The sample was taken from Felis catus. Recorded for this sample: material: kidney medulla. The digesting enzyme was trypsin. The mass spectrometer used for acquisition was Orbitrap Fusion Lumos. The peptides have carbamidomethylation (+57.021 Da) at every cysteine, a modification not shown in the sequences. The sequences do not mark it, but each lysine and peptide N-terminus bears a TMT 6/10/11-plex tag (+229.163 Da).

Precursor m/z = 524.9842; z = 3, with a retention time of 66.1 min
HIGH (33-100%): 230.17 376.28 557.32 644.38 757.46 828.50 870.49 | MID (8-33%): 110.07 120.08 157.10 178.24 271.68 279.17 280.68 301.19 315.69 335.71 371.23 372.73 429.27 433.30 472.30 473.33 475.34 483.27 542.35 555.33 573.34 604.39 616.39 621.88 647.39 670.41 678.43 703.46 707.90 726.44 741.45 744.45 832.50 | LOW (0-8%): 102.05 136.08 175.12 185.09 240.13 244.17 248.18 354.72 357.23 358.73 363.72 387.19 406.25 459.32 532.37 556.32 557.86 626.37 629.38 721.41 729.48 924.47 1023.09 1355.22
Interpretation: AQQLAEVEVK
Confidence in the match: firm
Molecular formula: C64[13C]8H123N15[15N]2O21
Share of listed intensity explained: 33%
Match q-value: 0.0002
Observed mass: 1571.931 Da
Residues the ladder does not order: A1-Q2
What each peak is:
- 102.05: imm. E
- 230.17: whole tag
- 376.28: y1
- 429.27: b2
- 475.34: y2
- 557.32: b3
- 604.39: y3
- 670.41: b4
- 703.46: y4
- 741.45: b5
- 832.50: y5
- 870.49: b6